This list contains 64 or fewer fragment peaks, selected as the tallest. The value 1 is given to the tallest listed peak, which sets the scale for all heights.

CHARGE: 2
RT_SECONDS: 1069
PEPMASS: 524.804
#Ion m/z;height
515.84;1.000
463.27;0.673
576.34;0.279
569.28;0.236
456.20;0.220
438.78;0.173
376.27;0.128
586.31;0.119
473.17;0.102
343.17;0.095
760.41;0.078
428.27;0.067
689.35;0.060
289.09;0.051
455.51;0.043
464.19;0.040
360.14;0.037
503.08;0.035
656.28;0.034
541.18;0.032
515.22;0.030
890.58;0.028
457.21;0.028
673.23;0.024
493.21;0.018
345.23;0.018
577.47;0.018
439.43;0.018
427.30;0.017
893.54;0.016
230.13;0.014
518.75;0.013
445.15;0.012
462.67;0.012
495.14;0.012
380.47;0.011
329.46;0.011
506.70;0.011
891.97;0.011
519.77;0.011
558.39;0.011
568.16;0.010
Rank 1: QC(cam)ALISK(tmt), 98%
Calculated mass: 1047.5950 Da | Cleavages seen: 5 of 6 | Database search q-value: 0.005
Peak annotations:
ion	m/z
b2	289.09
b3-NH3	343.17
b3	360.14
y1	376.27
b4-NH3	456.20
b4-NH3 iso1	457.21
y2	463.27
y2 iso1	464.19
b4	473.17
parent-H2O++	515.84
b5-NH3	569.28
y3	576.34
y3 iso1	577.47
b5	586.31
b6-NH3	656.28
b6	673.23
y4	689.35
y5	760.41

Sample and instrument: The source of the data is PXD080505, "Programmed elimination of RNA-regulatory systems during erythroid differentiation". Species listed for the study: Homo sapiens and Mus musculus. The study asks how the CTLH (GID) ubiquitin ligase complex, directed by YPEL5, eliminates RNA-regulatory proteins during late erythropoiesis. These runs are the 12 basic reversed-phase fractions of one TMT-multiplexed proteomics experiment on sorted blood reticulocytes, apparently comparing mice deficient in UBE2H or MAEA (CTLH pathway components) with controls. Sample details: material: sorted blood reticulocytes; method: TMT multiplexed, SPS-MS3 with FAIMS; fraction: BPRP fraction 01. Protein cleavage by trypsin. The fragments were produced by CID. The fragment scans are low resolution (about ±0.5 m/z).